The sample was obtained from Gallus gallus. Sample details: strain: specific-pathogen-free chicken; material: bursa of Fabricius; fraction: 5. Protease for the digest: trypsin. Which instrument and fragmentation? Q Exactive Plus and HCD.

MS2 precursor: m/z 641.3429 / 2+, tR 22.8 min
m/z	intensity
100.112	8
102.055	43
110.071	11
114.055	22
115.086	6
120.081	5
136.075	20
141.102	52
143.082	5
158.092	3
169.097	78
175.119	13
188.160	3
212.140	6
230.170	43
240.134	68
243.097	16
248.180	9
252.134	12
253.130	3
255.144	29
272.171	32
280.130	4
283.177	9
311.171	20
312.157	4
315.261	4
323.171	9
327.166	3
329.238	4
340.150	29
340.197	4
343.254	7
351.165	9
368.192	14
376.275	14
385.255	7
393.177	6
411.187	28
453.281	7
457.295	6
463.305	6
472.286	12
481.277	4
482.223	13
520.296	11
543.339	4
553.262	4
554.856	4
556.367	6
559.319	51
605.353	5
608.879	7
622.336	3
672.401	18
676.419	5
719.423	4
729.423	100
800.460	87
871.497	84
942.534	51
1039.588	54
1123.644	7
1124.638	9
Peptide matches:
#1 [Acetyl]-AEPAAAGISSLPR	firm, 99%
PTMs: acetylation on the N-terminus; Formula: C55H92N16O19; Error: -0.9 ppm; Source protein: Disco interacting B (DIP2B, A0A3Q2U035); Position in protein: 2-14; Residues the ladder does not order: none
Ion assignments:
ion	m/z
y7	729.42
y8	800.46
y9	871.50
int. PA	169.10
int. PAA	240.13
y11	1039.59
int. PA-CO	141.10
y10	942.53
y5	559.32
immonium E	102.06
y2	272.17
b3	340.15
y2-NH3	255.14
b4	411.19
b1	114.06
int. PAAA	311.17
y6	672.40
b2	243.10
int. PAAAG	368.19
y1	175.12
b5	482.22
y4	472.29
y11++	520.30
y3	385.26
int. AA-CO	115.09
b4-H2O	393.18
int. AA	143.08
b6	553.26
int. PAAAGI	481.28
a3	312.16
y1-NH3	158.09